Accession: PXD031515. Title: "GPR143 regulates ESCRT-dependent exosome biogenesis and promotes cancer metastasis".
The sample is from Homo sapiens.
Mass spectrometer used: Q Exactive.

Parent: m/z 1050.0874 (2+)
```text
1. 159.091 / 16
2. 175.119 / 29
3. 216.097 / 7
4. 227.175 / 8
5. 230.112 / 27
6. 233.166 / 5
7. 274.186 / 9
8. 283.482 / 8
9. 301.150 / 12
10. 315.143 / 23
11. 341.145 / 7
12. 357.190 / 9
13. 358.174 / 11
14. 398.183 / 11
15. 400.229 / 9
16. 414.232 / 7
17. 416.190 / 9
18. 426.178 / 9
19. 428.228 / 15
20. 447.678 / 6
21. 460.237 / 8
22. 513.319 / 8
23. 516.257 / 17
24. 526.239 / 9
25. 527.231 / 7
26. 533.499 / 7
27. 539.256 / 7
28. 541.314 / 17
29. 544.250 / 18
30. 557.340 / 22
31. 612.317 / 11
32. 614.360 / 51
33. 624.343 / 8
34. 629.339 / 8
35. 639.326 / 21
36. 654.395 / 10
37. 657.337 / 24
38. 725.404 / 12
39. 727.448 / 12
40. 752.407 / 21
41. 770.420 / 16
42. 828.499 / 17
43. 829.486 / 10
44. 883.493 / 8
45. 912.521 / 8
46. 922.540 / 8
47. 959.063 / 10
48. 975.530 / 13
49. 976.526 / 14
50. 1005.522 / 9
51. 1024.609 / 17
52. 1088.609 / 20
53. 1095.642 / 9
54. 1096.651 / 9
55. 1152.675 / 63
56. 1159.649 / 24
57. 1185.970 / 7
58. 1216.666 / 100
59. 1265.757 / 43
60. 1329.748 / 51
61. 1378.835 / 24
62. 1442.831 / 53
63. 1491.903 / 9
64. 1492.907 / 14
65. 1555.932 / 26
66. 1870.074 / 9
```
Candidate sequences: {"TQAGWLLLGALM[+15.9949]TLGPSVVR": 0.99}
Mods: oxidation on M12
Molecular formula: C95H159N25O26S
Calculated mass: 2098.1609 Da
Precursor error: -0.3 ppm
Explained intensity: 79%
Backbone bonds with an ion: 16 of 19
Observed mass: 2098.160 Da
Residues whose order the peaks leave open: T1-Q2, P16-V18
Identified fragments:
159.091 → imm(W)
175.119 → y(1)
227.175 → LL internal
230.112 → b(2)
274.186 → y(2)
301.150 → b(3)
315.143 → AGW internal
341.145 → b(4)-17
357.190 → GWL internal
358.174 → b(4)
428.228 → AGWL internal
516.257 → a(5)
526.239 → b(5)-18
527.231 → b(5)-17
544.250 → b(5)
557.340 → y(5)
614.360 → y(6)
629.339 → a(6)
639.326 → b(6)-18
657.337 → b(6)
727.448 → y(7)
752.407 → b(7)-18
770.420 → b(7)
828.499 → y(8)
883.493 → b(8)
975.530 → y(9)
976.526 → y(9)+i
1024.609 → y(10)-64
1088.609 → y(10)
1095.642 → y(11)-64
1096.651 → y(11)-64+i
1152.675 → y(12)-64
1159.649 → y(11)
1216.666 → y(12)
1265.757 → y(13)-64
1329.748 → y(13)
1378.835 → y(14)-64
1442.831 → y(14)
1555.932 → y(15)
1870.074 → y(18)